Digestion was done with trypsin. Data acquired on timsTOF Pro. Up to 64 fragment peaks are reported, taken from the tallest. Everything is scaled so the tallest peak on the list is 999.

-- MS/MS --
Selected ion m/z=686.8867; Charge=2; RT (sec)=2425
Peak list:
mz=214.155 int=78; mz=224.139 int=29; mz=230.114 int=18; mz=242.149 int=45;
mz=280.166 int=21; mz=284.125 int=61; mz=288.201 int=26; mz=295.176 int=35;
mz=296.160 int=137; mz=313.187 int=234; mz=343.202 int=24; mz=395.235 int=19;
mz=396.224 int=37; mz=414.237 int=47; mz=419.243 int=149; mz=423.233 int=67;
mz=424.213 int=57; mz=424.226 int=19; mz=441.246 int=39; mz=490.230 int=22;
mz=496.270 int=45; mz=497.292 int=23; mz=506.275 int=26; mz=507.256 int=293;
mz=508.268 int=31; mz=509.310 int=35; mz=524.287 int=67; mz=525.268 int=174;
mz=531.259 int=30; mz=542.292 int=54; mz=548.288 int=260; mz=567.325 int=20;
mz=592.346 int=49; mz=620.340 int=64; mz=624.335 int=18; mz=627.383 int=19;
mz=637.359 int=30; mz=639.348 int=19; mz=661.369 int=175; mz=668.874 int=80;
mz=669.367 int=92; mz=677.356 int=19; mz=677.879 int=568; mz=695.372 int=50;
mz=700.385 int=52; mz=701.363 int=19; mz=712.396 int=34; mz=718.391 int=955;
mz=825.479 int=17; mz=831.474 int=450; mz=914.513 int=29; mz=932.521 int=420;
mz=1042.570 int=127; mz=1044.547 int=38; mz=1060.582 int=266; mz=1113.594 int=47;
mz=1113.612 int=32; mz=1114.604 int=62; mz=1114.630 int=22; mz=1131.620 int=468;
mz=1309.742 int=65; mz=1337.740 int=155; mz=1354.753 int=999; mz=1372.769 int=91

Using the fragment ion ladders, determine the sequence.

The precursor is at m/z 686.8867, its charge is 2+, and its neutral mass is 1371.759 Da.

From a start of water plus a proton (19.018), the y ions read from the C-terminal end:
y2 288.201: +269.183 = a gap that fits L/I + R (order open)
y3 419.243: +131.042 = M
y4 548.288: +129.045 = E
y5 661.369: +113.081 = L/I
y6 718.391: +57.022 = G
y7 831.474: +113.083 = L/I
y8 932.521: +101.047 = T
y9 1060.582: +128.061 = Q
y10 1131.620: +71.038 = A
Remainder from the last y ion to MH+: 241.15 = a gap that fits L/I + Q (order open)

Starting from a proton (1.007), the b series reads from the N-terminus:
b2 242.149: +241.142 = a gap that fits L/I + Q (order open)
b3 313.187: +71.038 = A
b4 441.246: +128.059 = Q
b5 542.292: +101.046 = T
b7 712.396: +170.104 = a gap that fits A + V, or G + L/I (order open)
b8 825.479: +113.083 = L/I

Reading, N- to C-terminus: (241.142 Da)AQTLGLEM(269.183 Da) (unresolved stretches are given as masses). Any L could be I.

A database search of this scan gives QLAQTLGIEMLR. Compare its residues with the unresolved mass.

241.142 Da is QL, whose residues add up to 241.143.
269.183 Da is LR, whose residues add up to 269.185.
Peptide mass: 1371.754 Da (calculated).

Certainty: confident
Explained peaks: [(718.391, "y6"), (677.879, "precursor-H2O 2+"), (1131.620, "y10"), (831.474, "y7"), (932.521, "y8"), (1060.582, "y9"), (548.288, "y4"), (313.187, "b3"), (661.369, "y5"), (525.268, "b5-NH3"), (419.243, "y3"), (296.160, "b3-NH3"), (1042.570, "y9-H2O"), (214.155, "a2"), (524.287, "b5-H2O"), (423.233, "b4-H2O"), (542.292, "b5"), (700.385, "y6-H2O"), (695.372, "b7-NH3"), (414.237, "internal LAQT"), (242.149, "b2"), (441.246, "b4"), (295.176, "b3-H2O"), (712.396, "b7"), (1113.612, "y10-H2O"), (531.259, "y4-NH3"), (637.359, "b6-H2O"), (224.139, "b2-H2O"), (914.513, "y8-H2O"), (288.201, "y2"), (701.363, "y6-NH3"), (230.114, "internal QT"), (825.479, "b8")]